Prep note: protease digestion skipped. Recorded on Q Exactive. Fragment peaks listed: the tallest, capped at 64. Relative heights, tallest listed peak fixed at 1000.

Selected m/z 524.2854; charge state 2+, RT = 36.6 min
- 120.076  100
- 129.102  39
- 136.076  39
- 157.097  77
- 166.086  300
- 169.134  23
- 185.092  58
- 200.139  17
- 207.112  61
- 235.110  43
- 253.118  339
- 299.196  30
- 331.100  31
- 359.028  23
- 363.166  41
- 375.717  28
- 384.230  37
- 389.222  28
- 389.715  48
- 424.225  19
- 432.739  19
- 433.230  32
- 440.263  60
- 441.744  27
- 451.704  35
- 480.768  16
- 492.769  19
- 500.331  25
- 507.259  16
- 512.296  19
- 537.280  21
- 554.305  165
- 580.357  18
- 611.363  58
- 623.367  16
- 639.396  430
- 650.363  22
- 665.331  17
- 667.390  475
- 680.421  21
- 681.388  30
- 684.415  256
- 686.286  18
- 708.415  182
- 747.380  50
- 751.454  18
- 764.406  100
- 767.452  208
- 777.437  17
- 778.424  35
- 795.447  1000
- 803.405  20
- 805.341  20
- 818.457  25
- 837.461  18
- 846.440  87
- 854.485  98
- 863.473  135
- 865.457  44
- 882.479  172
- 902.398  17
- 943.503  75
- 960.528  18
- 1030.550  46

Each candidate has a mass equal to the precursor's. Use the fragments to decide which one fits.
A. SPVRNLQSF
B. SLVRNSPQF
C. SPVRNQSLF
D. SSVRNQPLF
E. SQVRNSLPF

Answer: A
Totals of matched b and y ions: 13 for A, 6 for B, 10 for C, 5 for D and 5 for E.

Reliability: almost certain
Peak labels:
| m/z | ion |
|---|---|
| 157.097 | a2 |
| 166.086 | y1 |
| 185.092 | b2 |
| 235.110 | y2-H2O |
| 253.118 | y2 |
| 363.166 | y3-H2O |
| 389.222 | b7-H2O^2+ |
| 389.715 | b7-NH3^2+ |
| 432.739 | b8-H2O^2+ |
| 433.230 | b8-NH3^2+ |
| 440.263 | b4 |
| 441.744 | b8^2+ |
| 480.768 | y8^2+ |
| 512.296 | RNLQ internal |
| 537.280 | b5-NH3 |
| 554.305 | b5 |
| 580.357 | PVRNL internal |
| 639.396 | a6 |
| 650.363 | b6-NH3 |
| 667.390 | b6 |
| 708.415 | PVRNLQ internal |
| 747.380 | y6-NH3 |
| 764.406 | y6 |
| 767.452 | a7 |
| 777.437 | b7-H2O |
| 778.424 | b7-NH3 |
| 795.447 | b7 |
| 846.440 | y7-NH3 |
| 854.485 | a8 |
| 863.473 | y7 |
| 865.457 | b8-NH3 |
| 882.479 | b8 |
| 943.503 | y8-NH3 |
| 960.528 | y8 |